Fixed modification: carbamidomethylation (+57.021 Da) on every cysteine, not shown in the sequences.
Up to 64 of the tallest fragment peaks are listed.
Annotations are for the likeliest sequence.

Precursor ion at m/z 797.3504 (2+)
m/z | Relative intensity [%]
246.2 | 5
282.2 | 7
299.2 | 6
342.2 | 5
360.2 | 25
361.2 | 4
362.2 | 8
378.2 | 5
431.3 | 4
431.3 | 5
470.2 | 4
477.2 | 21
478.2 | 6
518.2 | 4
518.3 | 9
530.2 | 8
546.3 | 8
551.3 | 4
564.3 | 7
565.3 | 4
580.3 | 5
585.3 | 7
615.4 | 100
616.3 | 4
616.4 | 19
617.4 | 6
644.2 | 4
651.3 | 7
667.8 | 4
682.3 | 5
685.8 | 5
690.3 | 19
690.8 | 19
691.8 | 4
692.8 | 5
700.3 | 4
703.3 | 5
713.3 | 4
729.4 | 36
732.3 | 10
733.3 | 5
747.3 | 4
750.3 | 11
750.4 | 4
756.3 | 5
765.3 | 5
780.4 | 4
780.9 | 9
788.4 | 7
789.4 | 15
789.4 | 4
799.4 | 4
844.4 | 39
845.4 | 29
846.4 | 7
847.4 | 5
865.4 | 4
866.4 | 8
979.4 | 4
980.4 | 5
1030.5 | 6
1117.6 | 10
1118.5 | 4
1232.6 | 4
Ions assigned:
* 246.2 = y2
* 360.2 = y3
* 431.3 = y4
* 518.3 = y5
* 615.4 = y6
* 729.4 = y7
* 844.4 = y8
* 1030.5 = y9
* 1117.6 = y10
* 1232.6 = y11
* 690.3 = y12++
* 362.2 = b3
* 477.2 = b4
* 564.3 = b5
* 750.3 = b6
* 865.4 = b7
* 979.4 = b8
* 342.2 = y3-H2O
* 546.3 = b5-H2O
* 732.3 = b6-H2O
* 788.4 = parent-H2O++
* 361.2 = y3 iso1
* 478.2 = b4 iso1
* 616.3 = y6 iso1
* 1118.5 = y10 iso1
Top hit: DVFDSWDNPSANAR
Probability: 99%
Other possibilities: none
Chemical formula: C68H96N20O25 | Precursor error: +0.4 ppm | Source protein: Protein AST2 (AST2, P39945) | Organism: Saccharomyces cerevisiae | Neutral mass: 1592.686 Da | Order taken from the database: D1-V2, A13-R14

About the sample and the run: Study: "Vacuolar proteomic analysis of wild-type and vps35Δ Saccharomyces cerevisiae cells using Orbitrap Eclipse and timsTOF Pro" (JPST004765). The sample was taken from Saccharomyces cerevisiae. Sample details: strain: BY4741; material: isolated vacuoles; genotype: wild type; time: stationary phase. enzyme=trypsin. Fragment tolerance: 0.5 m/z.